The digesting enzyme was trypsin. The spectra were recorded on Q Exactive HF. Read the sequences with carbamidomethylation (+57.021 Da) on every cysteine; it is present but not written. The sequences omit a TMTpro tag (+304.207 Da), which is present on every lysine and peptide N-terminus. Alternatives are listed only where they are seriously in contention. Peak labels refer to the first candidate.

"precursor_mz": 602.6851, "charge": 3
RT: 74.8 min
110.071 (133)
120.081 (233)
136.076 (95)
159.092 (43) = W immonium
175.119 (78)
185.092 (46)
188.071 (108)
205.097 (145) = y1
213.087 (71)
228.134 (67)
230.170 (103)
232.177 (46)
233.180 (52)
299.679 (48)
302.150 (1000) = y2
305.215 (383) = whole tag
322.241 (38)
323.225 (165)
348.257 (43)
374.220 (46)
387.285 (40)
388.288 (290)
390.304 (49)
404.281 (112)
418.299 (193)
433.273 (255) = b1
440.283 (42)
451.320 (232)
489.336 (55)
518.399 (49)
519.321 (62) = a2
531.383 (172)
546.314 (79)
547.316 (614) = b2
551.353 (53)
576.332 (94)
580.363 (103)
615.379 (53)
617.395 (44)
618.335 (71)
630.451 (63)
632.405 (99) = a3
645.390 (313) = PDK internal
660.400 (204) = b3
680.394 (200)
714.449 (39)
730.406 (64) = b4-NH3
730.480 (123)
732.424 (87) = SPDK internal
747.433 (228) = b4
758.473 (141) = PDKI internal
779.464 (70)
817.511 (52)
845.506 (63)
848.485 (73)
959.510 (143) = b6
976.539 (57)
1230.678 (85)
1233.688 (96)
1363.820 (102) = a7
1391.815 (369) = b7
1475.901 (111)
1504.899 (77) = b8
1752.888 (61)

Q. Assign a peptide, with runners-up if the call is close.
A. QNISPDKIPW
Assignment confidence: near certain

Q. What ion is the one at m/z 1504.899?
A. The annotation at m/z 1504.899 is b8, which stands for the first 8 residues (QNISPDKI), charge 1+.

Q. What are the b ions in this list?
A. b1, b2, b3, b4, b6, b7 and b8.